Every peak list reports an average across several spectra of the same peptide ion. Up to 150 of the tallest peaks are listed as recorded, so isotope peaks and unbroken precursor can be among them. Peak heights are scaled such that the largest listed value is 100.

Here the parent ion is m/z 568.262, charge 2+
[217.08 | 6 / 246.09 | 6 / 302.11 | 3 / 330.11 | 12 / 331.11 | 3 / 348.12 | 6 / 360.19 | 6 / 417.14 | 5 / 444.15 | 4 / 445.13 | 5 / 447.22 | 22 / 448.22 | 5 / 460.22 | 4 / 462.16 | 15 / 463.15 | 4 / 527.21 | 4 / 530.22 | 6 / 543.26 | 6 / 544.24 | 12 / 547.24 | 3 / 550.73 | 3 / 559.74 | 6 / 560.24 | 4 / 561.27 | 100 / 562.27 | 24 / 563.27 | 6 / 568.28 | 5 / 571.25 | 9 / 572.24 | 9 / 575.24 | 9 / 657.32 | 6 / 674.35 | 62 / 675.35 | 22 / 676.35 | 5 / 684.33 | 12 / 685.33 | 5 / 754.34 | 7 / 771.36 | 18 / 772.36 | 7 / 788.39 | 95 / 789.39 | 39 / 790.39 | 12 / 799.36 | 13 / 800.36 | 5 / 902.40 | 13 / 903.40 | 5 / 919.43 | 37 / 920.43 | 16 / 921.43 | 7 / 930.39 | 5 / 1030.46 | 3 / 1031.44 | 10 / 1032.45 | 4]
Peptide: DTMNINSNAR
Estimated confidence: 99%
Modified residues: none
Share of listed intensity explained: 85%
Backbone bonds with an ion: 6 of 9
Residues whose order the peaks leave open: D1-T2, N8-R10
Peak annotations: y3 360.19; y4 447.22; y5 561.27; y6 674.35; y7 788.39; y8 919.43; y8^2 460.22; b2 217.08; b3 348.12; b4 462.16; b5 575.24; y5-H2O 543.26; y5-NH3 544.24; y6-NH3 657.32; y7-NH3 771.36; y8-NH3 902.40; b3-H2O 330.11; b4-H2O 444.15; b4-NH3 445.13; a5 547.24; precursor-NH3^2 559.74; internal MN 246.09; b3-H2O M+1 331.11; y4 M+1 448.22; b4 M+1 463.15; precursor-NH3^2 M+1 560.24; y5 M+1 562.27; y5 M+2 563.27; y6 M+1 675.35; y6 M+2 676.35; y7-NH3 M+1 772.36; y7 M+1 789.39; y7 M+2 790.39; y8-NH3 M+1 903.40; y8 M+1 920.43; y8 M+2 921.43

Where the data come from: Sample species: Zea mays. The fragmentation method was CID.